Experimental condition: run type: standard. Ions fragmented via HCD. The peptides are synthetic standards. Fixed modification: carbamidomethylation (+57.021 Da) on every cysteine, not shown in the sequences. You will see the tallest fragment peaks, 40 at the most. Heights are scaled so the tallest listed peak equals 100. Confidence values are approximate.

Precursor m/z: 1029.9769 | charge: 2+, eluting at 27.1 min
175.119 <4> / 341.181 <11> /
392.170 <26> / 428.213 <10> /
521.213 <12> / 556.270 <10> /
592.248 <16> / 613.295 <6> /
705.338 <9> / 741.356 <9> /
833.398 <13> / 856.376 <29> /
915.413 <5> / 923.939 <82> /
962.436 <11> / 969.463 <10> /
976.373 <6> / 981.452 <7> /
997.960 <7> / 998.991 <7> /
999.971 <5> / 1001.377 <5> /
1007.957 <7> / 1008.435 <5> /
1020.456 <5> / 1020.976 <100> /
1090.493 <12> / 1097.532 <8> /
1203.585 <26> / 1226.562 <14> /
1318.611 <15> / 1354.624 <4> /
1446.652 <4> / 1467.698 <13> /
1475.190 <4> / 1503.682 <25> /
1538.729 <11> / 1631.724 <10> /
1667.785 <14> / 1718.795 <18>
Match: PDKSQGQDLQEQLAEGCR (confidence 99%)
PTMs: only the fixed ones
Molecular formula: C82H135N27O33S
Calculated monoisotopic mass: 2057.9436 Da
Mass error: -2.1 ppm
Matched intensity: 91%
Peaks accounted for:
175.119	y1
392.170	y3
521.213	y4
592.248	y5
705.338	y6
833.398	y7
962.436	y8
1090.493	y9
1203.585	y10
1318.611	y11
1446.652	y12
1503.682	y13
1631.724	y14
1718.795	y15
923.939	y16^2
981.452	y17^2
341.181	b3
428.213	b4
556.270	b5
613.295	b6
741.356	b7
856.376	b8
969.463	b9
1097.532	b10
1226.562	b11
1354.624	b12
1467.698	b13
1538.729	b14
1667.785	b15
915.413	y16-NH3^2
1020.976	prec-H2O^2